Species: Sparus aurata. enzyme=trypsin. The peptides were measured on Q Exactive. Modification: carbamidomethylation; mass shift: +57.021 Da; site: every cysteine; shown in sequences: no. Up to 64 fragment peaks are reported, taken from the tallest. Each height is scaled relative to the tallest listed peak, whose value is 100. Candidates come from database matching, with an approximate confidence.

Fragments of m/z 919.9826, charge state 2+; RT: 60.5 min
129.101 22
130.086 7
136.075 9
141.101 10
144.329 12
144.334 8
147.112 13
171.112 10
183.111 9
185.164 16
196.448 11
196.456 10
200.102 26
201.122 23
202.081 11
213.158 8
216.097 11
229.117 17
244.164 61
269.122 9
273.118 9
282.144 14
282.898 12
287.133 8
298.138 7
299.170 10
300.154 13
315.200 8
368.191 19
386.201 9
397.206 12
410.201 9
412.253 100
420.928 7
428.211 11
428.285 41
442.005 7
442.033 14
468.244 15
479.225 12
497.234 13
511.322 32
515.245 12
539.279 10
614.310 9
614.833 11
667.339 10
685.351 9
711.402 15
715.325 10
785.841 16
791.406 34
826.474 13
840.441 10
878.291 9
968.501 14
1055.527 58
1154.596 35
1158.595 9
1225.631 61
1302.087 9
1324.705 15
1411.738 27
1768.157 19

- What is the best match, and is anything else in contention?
  EVAQSVAVSQEAEVPAPK
Confidence: 0.99

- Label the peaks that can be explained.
  129.101 (y1-H2O), 130.086 (y1-NH3), 147.112 (y1), 171.112 (internal VA), 200.102 (internal AQ), 201.122 (a2), 216.097 (internal QS), 229.117 (b2), 244.164 (y2), 269.122 (internal AQS-H2O), 282.144 (b3-H2O), 287.133 (internal AQS), 299.170 (internal VAQ), 300.154 (b3), 315.200 (y3), 386.201 (internal VAQS), 397.206 (internal AEVP), 410.201 (b4-H2O), 412.253 (y4), 428.211 (b4), 497.234 (b5-H2O), 511.322 (y5), 515.245 (b5), 614.310 (b6), 667.339 (b7-H2O), 685.351 (b7), 711.402 (y7), 840.441 (y8), 968.501 (y9), 1055.527 (y10), 1154.596 (y11), 1225.631 (y12), 1324.705 (y13), 1411.738 (y14)

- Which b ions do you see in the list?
  b2, b3, b4, b5, b6 and b7.